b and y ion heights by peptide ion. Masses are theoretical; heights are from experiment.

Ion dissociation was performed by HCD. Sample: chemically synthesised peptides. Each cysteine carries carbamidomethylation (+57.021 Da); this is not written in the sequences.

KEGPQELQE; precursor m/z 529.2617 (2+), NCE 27
148.060 69 y_1
258.145 7 b_2
270.642 3 b_5^2+
276.119 44 y_2
315.166 7 b_3
335.164 24 b_6^2+
389.203 11 y_3
391.706 24 b_7^2+
455.735 24 b_8^2+
518.246 4 y_4
540.278 28 b_5
646.304 1 y_5
669.320 82 b_6
743.357 3 y_6
782.404 100 b_7
800.378 5 y_7
910.463 51 b_8

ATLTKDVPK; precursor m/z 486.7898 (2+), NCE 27
147.113 15 y_1
173.092 44 b_2
244.166 85 y_2
286.176 2 b_3
343.234 40 y_3
344.205 6 y_6^2+
387.224 9 b_4
400.747 100 y_7^2+
413.737 2 b_8^2+
451.271 72 y_8^2+
458.261 13 y_4
515.319 2 b_5
586.356 15 y_5
630.346 21 b_6
687.404 41 y_6
729.414 28 b_7
800.488 33 y_7
826.467 3 b_8
901.535 3 y_8

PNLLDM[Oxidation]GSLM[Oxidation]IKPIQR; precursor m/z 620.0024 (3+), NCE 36
175.119 16 y_1
212.103 76 b_2
257.161 3 y_4^2+
303.178 6 y_2
325.187 31 b_3
416.262 3 y_3
438.271 3 b_4
451.268 4 y_7^2+
507.810 3 y_8^2+
513.314 100 y_4
553.298 6 b_5
579.837 8 y_10^2+
641.409 34 y_5
653.354 4 y_11^2+
710.868 5 y_12^2+
754.493 21 y_6
767.410 4 y_13^2+
844.387 2 b_8
880.974 1 y_15^2+
901.529 8 y_7
1014.613 2 y_8
1158.666 4 y_10

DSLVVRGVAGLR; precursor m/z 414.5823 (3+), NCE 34
175.119 19 y_1
203.066 11 b_2
288.203 2 y_2
316.150 2 b_3
345.224 3 y_3
364.730 7 y_7^2+
414.264 72 y_8^2+
416.262 9 y_4
463.798 100 y_9^2+
515.330 1 y_5
520.340 51 y_10^2+
563.856 6 y_11^2+
572.352 8 y_6

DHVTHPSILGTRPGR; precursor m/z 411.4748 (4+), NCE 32
165.100 2 y_3^2+
175.119 3 y_1
253.093 36 b_2
295.638 2 b_5^2+
322.185 7 y_6^2+
329.193 10 y_3
351.877 33 y_10^3+
352.162 16 b_3
378.727 21 y_7^2+
387.680 3 b_7^2+
397.563 6 y_11^3+
431.246 2 y_12^3+
435.269 32 y_8^2+
453.209 13 b_4
464.269 4 y_13^3+
478.785 100 y_9^2+
527.312 80 y_10^2+
590.268 4 b_5
595.841 3 y_11^2+
643.363 4 y_6
646.365 2 y_12^2+
756.448 3 y_7

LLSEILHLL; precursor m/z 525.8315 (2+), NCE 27
227.175 39 b_2
245.186 3 y_2
314.207 5 b_3
382.245 25 y_3
403.742 4 b_7^2+
412.747 2 y_7^2+
443.250 5 b_4
460.284 5 b_8^2+
469.289 2 y_8^2+
495.329 11 y_4
556.334 2 b_5
608.413 11 y_5
737.456 9 y_6
806.477 11 b_7
824.488 100 y_7
919.561 3 b_8
937.572 14 y_8

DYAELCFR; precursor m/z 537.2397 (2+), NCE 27
175.119 5 y_1
279.098 45 b_2
322.187 8 y_2
350.135 17 b_3
398.195 1 y_6^2+
479.177 6 b_4
482.218 25 y_3
595.302 45 y_4
724.345 55 y_5
795.382 100 y_6

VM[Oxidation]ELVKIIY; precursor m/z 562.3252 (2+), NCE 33
182.081 85 y_1
247.111 70 b_2
295.165 49 y_2
376.154 49 b_3
408.249 15 y_3
415.246 24 b_7^2+
471.788 6 b_8^2+
489.238 70 b_4
512.791 5 y_8^2+
536.344 35 y_4
588.306 68 b_5
635.413 20 y_5
716.401 24 b_6
748.497 16 y_6
829.485 100 b_7
877.539 25 y_7
942.569 13 b_8
1024.575 14 y_8

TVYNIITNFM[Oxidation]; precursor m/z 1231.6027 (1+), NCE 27
166.053 7 y_1
201.123 11 b_2
313.122 51 y_2
364.187 9 b_3
427.165 19 y_3
478.230 57 b_4
528.212 55 y_4
591.314 100 b_5
641.296 39 y_5
704.398 31 b_6
754.380 8 y_6
805.445 15 b_7
868.423 4 y_7
919.488 7 b_8
1031.487 8 y_8
1066.557 28 b_9

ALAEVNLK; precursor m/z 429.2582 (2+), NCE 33
147.113 12 y_1
185.128 40 b_2
256.166 3 b_3
260.197 16 y_2
374.240 27 y_3
385.208 1 b_4
473.308 30 y_4
602.351 26 y_5
673.388 100 y_6
786.472 4 y_7

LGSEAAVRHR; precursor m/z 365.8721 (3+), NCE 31
171.113 4 b_2
175.119 19 y_1
312.178 5 y_2
319.696 2 y_5^2+
355.214 13 y_6^2+
392.719 11 b_8^2+
419.736 4 y_7^2+
463.252 23 y_8^2+
491.762 100 y_9^2+
784.431 4 b_8

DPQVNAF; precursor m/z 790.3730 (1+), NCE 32
213.087 12 b_2
237.123 5 y_2
341.146 100 b_3
351.166 4 y_3
440.214 49 b_4
554.257 21 b_5
625.294 25 b_6

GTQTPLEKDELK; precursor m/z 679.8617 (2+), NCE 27
147.113 14 y_1
159.076 5 b_2
260.197 22 y_2
287.135 13 b_3
388.183 30 b_4
389.239 6 y_3
486.274 15 y_8^2+
504.266 5 y_4
536.798 11 y_9^2+
598.320 2 b_6
600.827 14 y_10^2+
632.361 9 y_5
651.351 18 y_11^2+
727.362 3 b_7
761.404 6 y_6
874.488 4 y_7
970.484 6 b_9
971.541 100 y_8
1072.589 26 y_9
1099.527 13 b_10
1200.647 3 y_10
1212.611 9 b_11

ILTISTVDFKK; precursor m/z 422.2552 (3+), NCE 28
147.113 8 y_1
211.642 5 y_3^2+
227.175 23 b_2
269.155 2 y_4^2+
275.208 9 y_2
318.689 2 y_5^2+
328.223 4 b_3
412.729 12 y_7^2+
422.276 26 y_3
469.271 11 y_8^2+
519.795 27 y_9^2+
537.303 26 y_4
576.337 17 y_10^2+
636.372 14 y_5
737.419 17 y_6
824.451 100 y_7
937.535 16 y_8
1038.583 3 y_9